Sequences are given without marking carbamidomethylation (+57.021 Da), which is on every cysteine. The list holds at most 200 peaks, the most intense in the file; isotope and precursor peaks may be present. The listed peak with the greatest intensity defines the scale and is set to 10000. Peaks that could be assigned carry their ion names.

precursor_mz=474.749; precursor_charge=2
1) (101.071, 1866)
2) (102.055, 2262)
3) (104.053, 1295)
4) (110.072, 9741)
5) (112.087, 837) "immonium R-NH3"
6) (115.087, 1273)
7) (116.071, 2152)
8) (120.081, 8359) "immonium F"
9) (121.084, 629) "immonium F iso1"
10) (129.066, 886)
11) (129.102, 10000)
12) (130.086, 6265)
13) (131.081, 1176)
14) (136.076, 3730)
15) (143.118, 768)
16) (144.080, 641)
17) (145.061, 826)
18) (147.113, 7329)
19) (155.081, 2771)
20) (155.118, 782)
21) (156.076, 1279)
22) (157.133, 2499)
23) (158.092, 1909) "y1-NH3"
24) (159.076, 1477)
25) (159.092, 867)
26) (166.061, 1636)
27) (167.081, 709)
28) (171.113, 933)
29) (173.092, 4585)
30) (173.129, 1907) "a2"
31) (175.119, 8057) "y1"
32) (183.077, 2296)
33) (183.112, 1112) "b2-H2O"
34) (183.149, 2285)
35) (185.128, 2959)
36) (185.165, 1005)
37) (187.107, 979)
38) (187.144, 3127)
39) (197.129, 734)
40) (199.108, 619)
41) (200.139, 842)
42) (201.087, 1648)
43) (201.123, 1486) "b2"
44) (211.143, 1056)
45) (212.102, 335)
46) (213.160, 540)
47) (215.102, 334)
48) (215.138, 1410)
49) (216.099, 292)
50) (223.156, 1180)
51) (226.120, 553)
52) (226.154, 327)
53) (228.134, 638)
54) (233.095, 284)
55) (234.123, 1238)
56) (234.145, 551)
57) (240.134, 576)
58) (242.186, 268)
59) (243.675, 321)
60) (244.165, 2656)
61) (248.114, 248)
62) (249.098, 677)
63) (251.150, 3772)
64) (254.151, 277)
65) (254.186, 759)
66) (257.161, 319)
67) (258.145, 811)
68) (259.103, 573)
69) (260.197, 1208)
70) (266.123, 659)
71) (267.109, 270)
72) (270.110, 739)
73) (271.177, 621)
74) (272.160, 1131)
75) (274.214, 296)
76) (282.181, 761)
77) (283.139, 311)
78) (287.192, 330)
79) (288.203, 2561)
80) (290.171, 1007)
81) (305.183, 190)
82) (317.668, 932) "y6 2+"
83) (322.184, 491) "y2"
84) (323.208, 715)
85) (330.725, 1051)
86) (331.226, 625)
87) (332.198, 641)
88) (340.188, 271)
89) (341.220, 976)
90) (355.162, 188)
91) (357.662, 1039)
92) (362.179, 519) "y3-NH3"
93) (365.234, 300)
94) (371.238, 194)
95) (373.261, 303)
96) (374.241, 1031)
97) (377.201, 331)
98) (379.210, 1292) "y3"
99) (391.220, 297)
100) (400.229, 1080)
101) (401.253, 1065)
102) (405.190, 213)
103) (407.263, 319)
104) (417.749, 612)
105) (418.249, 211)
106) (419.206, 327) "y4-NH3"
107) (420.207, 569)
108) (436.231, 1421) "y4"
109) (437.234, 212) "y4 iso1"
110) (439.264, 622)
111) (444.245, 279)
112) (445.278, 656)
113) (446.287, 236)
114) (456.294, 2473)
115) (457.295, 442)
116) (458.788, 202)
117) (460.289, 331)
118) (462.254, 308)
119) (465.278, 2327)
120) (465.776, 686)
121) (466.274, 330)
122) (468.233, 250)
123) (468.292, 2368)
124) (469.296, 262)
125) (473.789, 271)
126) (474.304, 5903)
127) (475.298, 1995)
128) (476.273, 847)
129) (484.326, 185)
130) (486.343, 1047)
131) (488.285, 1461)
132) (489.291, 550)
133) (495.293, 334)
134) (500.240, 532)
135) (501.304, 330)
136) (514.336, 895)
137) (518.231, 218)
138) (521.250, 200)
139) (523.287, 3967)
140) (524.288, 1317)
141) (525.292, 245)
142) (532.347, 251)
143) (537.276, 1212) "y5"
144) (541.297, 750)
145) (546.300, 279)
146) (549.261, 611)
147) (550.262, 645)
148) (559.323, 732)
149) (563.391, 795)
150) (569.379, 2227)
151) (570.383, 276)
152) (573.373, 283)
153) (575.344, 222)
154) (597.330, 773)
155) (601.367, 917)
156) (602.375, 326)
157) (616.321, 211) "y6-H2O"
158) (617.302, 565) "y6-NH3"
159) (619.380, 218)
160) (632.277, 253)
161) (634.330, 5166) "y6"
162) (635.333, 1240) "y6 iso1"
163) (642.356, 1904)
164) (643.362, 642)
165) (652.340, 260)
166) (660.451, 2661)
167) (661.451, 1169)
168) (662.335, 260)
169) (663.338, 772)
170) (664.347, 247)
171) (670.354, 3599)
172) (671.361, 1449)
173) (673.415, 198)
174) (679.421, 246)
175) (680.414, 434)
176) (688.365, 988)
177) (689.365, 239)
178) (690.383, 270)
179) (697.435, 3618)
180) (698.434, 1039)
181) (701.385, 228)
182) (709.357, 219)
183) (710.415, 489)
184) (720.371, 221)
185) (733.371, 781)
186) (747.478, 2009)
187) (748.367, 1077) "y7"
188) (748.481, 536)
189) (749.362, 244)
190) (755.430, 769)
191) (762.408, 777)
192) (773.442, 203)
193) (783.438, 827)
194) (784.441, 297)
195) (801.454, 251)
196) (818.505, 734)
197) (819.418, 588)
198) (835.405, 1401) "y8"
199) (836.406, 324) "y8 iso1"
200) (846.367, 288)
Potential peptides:
- LSNPTGGFR, probability 0.99
Mods: none | Calculated monoisotopic mass: 947.4825 Da | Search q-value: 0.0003 | Protein match: Large ribosomal subunit protein uL30 (rpl-7, Q7SBD5) | Position in protein: 212-220 | Species: Neurospora crassa | Observed mass: 947.483 Da | Residues whose order the peaks leave open: none

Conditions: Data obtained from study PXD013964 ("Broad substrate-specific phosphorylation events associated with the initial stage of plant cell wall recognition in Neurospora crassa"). Species: Neurospora crassa. Recorded for this sample: strain: FGSC 2489; genotype: wild type; medium: Vogel's salts, pre-grown on 2% sucrose; treatment: glucomannodextrins; dose: 2 mM; time: 2 minute. The protease here was trypsin. Data were collected on Q Exactive.